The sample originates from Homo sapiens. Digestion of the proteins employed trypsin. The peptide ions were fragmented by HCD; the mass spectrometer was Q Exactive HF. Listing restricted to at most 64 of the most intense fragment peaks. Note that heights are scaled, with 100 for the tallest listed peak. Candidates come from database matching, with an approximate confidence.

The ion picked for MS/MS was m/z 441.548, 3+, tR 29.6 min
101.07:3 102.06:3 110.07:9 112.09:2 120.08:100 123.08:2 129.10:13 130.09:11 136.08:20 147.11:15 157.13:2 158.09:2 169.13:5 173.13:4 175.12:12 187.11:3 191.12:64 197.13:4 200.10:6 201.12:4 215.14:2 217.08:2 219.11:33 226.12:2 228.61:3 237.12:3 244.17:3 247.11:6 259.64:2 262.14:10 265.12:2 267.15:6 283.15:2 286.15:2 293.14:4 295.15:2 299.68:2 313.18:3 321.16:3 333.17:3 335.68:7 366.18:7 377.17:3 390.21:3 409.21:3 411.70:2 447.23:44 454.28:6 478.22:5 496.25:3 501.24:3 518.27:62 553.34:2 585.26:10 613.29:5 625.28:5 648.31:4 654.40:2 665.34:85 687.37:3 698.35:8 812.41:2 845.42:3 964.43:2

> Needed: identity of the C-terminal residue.
Lysine (K).

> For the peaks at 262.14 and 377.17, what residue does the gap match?
Observed 115.03, residue mass 115.03, matched to aspartate (D).

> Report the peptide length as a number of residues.
Residues: 11.

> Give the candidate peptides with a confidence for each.
PSRDELFTDDK [99%]

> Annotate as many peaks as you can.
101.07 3 ?
102.06 3 E immonium
110.07 9 ?
112.09 2 R-NH3 immonium
120.08 100 F immonium
123.08 2 ?
129.10 13 y1-H2O+
130.09 11 y1-NH3+
136.08 20 ?
147.11 15 y1+
157.13 2 ?
158.09 2 ?
169.13 5 ?
173.13 4 ?
175.12 12 ?
187.11 3 ?
191.12 64 ?
197.13 4 ?
200.10 6 ?
201.12 4 ?
215.14 2 ?
217.08 2 ?
219.11 33 ?
226.12 2 ?
228.61 3 b4++
237.12 3 ?
244.17 3 ?
247.11 6 ?
259.64 2 ?
262.14 10 y2+
265.12 2 ?
267.15 6 ?
283.15 2 ?
286.15 2 ?
293.14 4 b5++
295.15 2 ?
299.68 2 ?
313.18 3 ?
321.16 3 ?
333.17 3 ?
335.68 7 ?
366.18 7 ?
377.17 3 y3+
390.21 3 ?
409.21 3 ?
411.70 2 ?
447.23 44 ?
454.28 6 ?
478.22 5 y4+
496.25 3 ?
501.24 3 ?
518.27 62 ?
553.34 2 ?
585.26 10 b5+
613.29 5 y10++
625.28 5 ?
648.31 4 ?
654.40 2 ?
665.34 85 ?
687.37 3 ?
698.35 8 b6+
812.41 2 ?
845.42 3 b7+
964.43 2 y8-H2O+

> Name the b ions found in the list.
b4, b5, b6 and b7.

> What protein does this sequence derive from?
Carnitine O-palmitoyltransferase 2, mitochondrial (CPT2, P23786), residues 229 to 239.

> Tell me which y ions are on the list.
y1, y2, y3, y4 and y10.

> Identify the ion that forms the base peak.
m/z 120.08 is labelled F immonium, which refers to the immonium ion of phenylalanine.